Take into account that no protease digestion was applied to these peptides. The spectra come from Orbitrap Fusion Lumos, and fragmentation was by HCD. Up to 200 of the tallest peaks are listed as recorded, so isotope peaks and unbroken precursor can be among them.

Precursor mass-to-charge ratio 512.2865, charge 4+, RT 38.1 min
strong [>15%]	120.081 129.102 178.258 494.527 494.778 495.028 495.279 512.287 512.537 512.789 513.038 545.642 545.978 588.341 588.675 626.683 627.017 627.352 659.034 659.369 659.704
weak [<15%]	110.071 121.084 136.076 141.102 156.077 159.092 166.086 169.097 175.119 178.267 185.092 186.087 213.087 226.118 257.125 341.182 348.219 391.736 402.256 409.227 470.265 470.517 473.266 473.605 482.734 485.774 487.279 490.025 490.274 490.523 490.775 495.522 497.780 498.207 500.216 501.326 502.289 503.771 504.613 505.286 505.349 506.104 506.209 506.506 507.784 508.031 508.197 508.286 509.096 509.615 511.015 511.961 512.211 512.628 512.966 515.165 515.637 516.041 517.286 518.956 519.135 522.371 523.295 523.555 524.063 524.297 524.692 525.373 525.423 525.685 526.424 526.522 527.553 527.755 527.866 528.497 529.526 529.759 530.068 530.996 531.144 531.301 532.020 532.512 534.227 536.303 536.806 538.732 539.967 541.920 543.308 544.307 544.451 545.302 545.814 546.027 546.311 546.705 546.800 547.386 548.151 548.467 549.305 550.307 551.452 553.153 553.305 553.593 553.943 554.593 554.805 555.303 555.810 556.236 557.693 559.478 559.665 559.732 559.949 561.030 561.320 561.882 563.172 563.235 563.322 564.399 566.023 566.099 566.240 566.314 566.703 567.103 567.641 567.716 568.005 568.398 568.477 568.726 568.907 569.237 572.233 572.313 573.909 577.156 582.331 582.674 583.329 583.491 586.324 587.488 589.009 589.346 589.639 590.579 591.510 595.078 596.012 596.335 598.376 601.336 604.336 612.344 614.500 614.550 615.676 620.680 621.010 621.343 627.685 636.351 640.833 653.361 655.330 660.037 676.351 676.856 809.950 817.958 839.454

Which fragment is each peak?
- Y immonium, 136.076
- a2, 141.102
- b2, 169.097
- y1, 175.119
- internal-PDK, 341.182
- y6++, 348.219
- y7++, 391.736
- y3, 402.256
- y16++++, 470.265
- y16++++ isotope, 470.517
- y8++, 473.266
- y17++++, 494.527
- y17++++ isotope, 494.778
- y17++++ 2nd isotope, 495.028
- y17++++ 3rd isotope, 495.279
- y4, 501.326
- precursor-H2O++++, 507.784
- precursor-NH3++++, 508.031
- precursor-NH3++++ isotope, 508.286
- precursor++++, 512.287
- precursor++++ isotope, 512.537
- precursor++++ 2nd isotope, 512.789
- precursor++++ 3rd isotope, 513.038
- y14+++, 545.642
- y14+++ isotope, 545.978
- y14+++ 2nd isotope, 546.311
- y15+++, 588.341
- y15+++ isotope, 588.675
- y15+++ 2nd isotope, 589.009
- y15+++ 3rd isotope, 589.346
- y5, 598.376
- y10++, 604.336
- y16+++, 626.683
- y16+++ isotope, 627.017
- y16+++ 2nd isotope, 627.352
- y16+++ 3rd isotope, 627.685
- y17+++, 659.034
- y17+++ isotope, 659.369
- y17+++ 2nd isotope, 659.704
- y17+++ 3rd isotope, 660.037
- b12++, 676.351
- b12++ isotope, 676.856
- y14++, 817.958

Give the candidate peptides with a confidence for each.
APDKTGIRVYYSPPVARR
How sure: confident, 99%